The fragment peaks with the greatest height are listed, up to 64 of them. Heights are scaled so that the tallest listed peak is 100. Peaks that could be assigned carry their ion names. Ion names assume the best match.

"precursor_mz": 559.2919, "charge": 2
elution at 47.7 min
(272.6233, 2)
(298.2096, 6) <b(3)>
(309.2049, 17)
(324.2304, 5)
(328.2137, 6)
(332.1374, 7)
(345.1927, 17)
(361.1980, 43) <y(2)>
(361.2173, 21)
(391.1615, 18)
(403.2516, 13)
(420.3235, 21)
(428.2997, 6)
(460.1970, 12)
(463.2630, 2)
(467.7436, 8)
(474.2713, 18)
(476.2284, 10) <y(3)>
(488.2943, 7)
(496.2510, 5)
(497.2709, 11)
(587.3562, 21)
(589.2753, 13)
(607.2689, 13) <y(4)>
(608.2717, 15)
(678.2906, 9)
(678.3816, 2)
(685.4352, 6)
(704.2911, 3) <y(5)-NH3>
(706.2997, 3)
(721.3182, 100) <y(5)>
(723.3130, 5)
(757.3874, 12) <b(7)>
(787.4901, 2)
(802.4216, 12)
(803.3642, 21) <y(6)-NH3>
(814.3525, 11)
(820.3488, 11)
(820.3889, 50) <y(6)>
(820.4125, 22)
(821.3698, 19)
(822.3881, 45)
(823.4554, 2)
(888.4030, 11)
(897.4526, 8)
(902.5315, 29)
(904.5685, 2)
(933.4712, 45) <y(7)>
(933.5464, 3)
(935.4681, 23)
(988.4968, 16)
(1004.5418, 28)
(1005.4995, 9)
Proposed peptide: LAIVNMDWR
Assignment confidence: almost certain, 99%
Modifications: none
Chemical formula: C50H80N14O13S
Calculated mass: 1116.5750 Da
Precursor error: -5.1 ppm
Intensity explained: 37%
Backbone bonds with an ion: 6 of 8
Neutral mass: 1116.569 Da

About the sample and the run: Sample organism: Arabidopsis thaliana. Sample conditions: material: seedlings; time: 10 days; extract: anti-GFP immunoprecipitation. Digested with trypsin. Setup: timsTOF Pro, CID.